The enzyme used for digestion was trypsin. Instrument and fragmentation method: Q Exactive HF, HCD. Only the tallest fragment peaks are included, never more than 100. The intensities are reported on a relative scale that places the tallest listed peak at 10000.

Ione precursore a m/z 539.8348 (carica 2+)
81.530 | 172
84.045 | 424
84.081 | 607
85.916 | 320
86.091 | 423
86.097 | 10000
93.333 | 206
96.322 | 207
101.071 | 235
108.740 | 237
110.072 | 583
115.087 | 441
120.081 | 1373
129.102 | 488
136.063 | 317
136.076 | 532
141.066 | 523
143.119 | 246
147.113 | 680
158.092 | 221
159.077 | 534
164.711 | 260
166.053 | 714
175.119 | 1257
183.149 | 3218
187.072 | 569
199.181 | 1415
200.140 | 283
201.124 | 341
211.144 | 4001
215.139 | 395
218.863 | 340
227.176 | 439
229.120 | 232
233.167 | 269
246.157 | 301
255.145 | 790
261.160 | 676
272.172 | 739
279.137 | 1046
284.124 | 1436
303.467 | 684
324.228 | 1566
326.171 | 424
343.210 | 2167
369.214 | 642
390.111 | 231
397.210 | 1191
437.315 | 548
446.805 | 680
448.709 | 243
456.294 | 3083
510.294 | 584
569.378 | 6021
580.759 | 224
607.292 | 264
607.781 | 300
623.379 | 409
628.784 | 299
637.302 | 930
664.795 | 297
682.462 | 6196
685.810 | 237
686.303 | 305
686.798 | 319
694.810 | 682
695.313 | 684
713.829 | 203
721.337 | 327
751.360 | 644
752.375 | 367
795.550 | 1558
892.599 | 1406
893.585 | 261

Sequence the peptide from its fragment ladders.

Neutral precursor mass: 1077.655 Da, from m/z 539.8348 at charge 2+.

y-ion series, C-terminus onward, starting at 19.018 (water plus a proton):
y1 175.119: +156.101 = R
y2 272.172: +97.053 = P
y3 343.210: +71.038 = A
y4 456.294: +113.084 = L/I
y5 569.378: +113.084 = L/I
y6 682.462: +113.084 = L/I
y7 795.550: +113.088 = L/I
y8 892.599: +97.049 = P
Gap from the last y ion to MH+: 186.06 = a gap consistent with W, or A + D, or E + G

b series, reading in from the N-terminus, initial value a proton (1.007):
b 187.072: +186.065 = a gap consistent with W, or A + D, or E + G
b 284.124: +97.052 = P
b 397.210: +113.086 = L/I
b 510.294: +113.084 = L/I
b 623.379: +113.085 = L/I

The steps fix [186.065]PLLLLAPR, where a mass stands for residues that they leave open. Read L as L or I.

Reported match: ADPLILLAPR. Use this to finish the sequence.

Gap 186.065 -> AD (186.064)
Its calculated mass is 1077.655 Da, and the precursor gives 1077.655.

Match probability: 0.99
Peak annotations: 86.097 (imm. L/I) | 158.092 (y1-NH3) | 159.077 (a2) | 175.119 (y1) | 183.149 (PL-CO internal) | 187.072 (b2) | 199.181 (LI-CO internal) | 211.144 (PL internal) | 227.176 (LI internal) | 255.145 (y2-NH3) | 272.172 (y2) | 284.124 (b3) | 324.228 (PLI internal) | 326.171 (DPL internal) | 343.210 (y3) | 369.214 (a4) | 397.210 (b4) | 437.315 (PLIL internal) | 446.805 (y8 2+) | 456.294 (y4) | 510.294 (b5) | 569.378 (y5) | 623.379 (b6) | 682.462 (y6) | 795.550 (y7) | 892.599 (y8)